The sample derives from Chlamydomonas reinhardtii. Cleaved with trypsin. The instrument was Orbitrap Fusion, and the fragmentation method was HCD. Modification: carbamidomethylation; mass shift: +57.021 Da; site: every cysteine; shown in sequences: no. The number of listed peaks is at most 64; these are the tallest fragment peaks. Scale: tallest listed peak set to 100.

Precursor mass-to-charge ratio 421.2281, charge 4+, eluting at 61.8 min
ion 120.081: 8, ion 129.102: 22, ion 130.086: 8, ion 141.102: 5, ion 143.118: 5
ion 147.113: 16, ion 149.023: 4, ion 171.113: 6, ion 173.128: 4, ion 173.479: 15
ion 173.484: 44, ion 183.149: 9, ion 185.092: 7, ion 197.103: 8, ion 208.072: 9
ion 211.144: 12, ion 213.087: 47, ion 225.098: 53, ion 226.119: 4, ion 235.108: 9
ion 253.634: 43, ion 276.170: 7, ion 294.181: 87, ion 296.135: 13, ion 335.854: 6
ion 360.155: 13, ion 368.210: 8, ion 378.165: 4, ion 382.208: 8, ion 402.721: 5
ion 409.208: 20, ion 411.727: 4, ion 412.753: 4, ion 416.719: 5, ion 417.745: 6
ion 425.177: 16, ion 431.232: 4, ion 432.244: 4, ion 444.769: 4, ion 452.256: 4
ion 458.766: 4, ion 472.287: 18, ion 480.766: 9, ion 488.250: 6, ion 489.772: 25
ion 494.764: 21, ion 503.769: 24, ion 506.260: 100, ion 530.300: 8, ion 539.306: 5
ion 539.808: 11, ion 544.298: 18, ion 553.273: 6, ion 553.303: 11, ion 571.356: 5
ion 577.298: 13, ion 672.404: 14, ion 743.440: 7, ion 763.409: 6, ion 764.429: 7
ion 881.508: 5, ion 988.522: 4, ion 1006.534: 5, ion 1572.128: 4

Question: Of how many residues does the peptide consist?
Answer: 16 residues.

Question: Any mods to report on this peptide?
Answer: No modifications to list.

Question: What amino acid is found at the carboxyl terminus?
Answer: Lysine (K)

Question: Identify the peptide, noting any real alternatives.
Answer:
#1 SHAEKPLVGSVAPDFK | 0.99

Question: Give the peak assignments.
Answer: 147.113 (y1) | 294.181 (y2) | 409.208 (y3) | 506.260 (y4) | 253.634 (y4 2+) | 577.298 (y5) | 225.098 (b2) | 296.135 (b3) | 425.177 (b4) | 553.273 (b5) | 763.409 (b7) | 382.208 (b7 2+) | 1006.534 (b10) | 503.769 (b10 2+) | 553.303 (b11 2+) | 129.102 (y1-H2O) | 130.086 (y1-NH3) | 276.170 (y2-H2O) | 488.250 (y4-H2O) | 988.522 (b10-H2O) | 494.764 (b10-H2O 2+) | 544.298 (b11-H2O 2+) | 197.103 (a2) | 143.118 (int(VA-CO)) | 171.113 (int(VA)) | 183.149 (int(PL-CO)) | 185.092 (int(PD-CO)) | 211.144 (int(PL)) | 213.087 (int(PD)) | 360.155 (int(PDF)) | 120.081 (immonium F)

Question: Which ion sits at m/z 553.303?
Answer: The ion observed at m/z 553.303 is b11 2+. It represents the first 11 residues (SHAEKPLVGSV), charge 2+.

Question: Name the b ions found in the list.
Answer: b2, b3, b4, b5, b7, b10 and b11.